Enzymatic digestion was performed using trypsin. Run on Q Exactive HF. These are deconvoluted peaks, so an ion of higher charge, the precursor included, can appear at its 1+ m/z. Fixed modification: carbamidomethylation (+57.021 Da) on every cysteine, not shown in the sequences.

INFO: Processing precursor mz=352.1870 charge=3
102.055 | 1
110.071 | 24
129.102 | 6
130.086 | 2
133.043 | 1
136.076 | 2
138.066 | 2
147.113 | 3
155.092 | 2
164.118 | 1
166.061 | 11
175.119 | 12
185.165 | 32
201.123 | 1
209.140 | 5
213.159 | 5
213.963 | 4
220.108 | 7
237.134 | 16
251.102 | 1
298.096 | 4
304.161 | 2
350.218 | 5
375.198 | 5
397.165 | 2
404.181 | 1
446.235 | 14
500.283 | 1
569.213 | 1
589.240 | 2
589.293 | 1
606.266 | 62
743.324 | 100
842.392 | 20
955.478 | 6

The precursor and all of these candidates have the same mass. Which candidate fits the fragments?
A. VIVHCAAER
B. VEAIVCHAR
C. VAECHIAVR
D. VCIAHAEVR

The answer is A.

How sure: 0.99
Matched peaks: 175.119 -> y1; 304.161 -> y2; 375.198 -> y3; 446.235 -> y4; 606.266 -> y5; 743.324 -> y6; 842.392 -> y7; 955.478 -> y8; 213.159 -> b2; 589.240 -> y5-NH3; 185.165 -> a2; 209.140 -> internal-VH-CO; 237.134 -> internal-VH; 298.096 -> internal-HC; 350.218 -> internal-IVH; 397.165 -> internal-VHC; 102.055 -> imm. E; 110.071 -> imm. H; 133.043 -> imm. C(cam)